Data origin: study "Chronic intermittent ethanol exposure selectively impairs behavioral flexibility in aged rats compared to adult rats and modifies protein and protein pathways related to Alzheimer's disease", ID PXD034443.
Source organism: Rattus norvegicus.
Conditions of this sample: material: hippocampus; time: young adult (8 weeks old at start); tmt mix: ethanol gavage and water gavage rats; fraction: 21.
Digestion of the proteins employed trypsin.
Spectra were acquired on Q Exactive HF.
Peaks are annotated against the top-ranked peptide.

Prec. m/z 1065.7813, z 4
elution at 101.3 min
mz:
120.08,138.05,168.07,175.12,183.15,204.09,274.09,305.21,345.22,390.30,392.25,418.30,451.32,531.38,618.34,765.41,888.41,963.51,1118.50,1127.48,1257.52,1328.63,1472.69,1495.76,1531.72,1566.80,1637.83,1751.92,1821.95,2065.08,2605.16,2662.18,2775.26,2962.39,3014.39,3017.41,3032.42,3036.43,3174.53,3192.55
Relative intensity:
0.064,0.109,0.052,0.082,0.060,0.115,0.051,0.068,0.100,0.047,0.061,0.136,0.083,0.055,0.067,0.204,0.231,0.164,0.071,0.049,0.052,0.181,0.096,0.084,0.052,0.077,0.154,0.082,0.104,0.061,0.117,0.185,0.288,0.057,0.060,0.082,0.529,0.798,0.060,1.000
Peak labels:
- y1 +R, 175.12
- y8, 888.41
- y10 +TE, 1118.50
- y12 +PL, 1328.63
- y14 +GS, 1472.69
- b1 +[TMTpro]-S, 392.25
- b3 +PE, 618.34
- b4 +F, 765.41
- b6 +PT, 963.51
- immonium F, 120.08
- intact tag, 305.21
Top hit: [TMTpro]-SPEFPTPLFSGPLEPVASDSVLSEGSPLTEPEESSPSR (60%) / anything else (40%)
Precursor neutral mass: 4259.096 Da